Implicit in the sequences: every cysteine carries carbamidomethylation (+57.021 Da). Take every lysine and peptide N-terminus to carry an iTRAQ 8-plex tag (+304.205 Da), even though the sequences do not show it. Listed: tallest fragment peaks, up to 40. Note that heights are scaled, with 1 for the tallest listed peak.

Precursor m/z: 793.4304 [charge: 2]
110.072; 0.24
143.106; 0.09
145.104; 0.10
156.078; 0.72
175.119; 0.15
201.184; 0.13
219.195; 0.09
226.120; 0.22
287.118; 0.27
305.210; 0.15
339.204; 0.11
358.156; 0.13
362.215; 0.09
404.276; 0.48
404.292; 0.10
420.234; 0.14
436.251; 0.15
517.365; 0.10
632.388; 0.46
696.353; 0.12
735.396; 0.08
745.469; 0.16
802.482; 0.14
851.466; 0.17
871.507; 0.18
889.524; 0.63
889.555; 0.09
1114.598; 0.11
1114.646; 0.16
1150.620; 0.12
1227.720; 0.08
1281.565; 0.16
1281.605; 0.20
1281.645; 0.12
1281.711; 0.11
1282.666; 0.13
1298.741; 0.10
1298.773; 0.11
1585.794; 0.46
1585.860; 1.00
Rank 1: MALDVEIATYR - good
PTMs: only the fixed ones
Explained intensity: 22%
Backbone bonds with an ion: 3 of 10
Precursor neutral mass: 1584.846 Da
Order not fixed by the main ion series: A2-D4, V5-Y10
Explained peaks:
- y1, 175.119
- whole tag, 305.210
- b1, 436.251
- b4, 735.396
- y7, 851.466
- y10, 1150.620
- parent, 1585.860

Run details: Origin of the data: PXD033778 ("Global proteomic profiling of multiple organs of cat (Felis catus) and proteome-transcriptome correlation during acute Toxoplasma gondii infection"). This sample is of Felis catus origin. Conditions of this sample: time: 7 days post-infection. The protein sample was treated with trypsin for digestion. Mass spectrometer used: TripleTOF 5600.